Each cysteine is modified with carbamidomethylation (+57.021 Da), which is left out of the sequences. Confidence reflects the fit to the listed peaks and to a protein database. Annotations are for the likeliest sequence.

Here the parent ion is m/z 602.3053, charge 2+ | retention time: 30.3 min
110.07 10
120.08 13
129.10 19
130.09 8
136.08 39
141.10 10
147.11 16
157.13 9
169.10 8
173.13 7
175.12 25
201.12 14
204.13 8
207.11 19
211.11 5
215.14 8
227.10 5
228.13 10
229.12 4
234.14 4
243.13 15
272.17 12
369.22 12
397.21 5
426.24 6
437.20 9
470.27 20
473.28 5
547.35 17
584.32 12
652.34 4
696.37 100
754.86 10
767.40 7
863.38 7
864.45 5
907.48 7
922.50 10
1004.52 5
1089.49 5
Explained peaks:
| m/z | ion |
|---|---|
| 175.12 | y1 |
| 272.17 | y2 |
| 369.22 | y3 |
| 397.21 | internal DLPA |
| 437.20 | b4 |
| 470.27 | y4 |
| 696.37 | y6 |
| 767.40 | y7 |
| 864.45 | y8 |
Candidates, best first:
  [-17.0265]-QDLPAPETPPR: 99%
Elemental formula: C53H82N14O18
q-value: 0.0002
Residues whose order the peaks leave open: Q1-L3, P6-E7

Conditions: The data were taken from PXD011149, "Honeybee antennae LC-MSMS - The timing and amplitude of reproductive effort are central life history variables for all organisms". The sample analysed here came from Apis mellifera. The digest was prepared with trypsin. The experiment used Q Exactive as its mass spectrometer.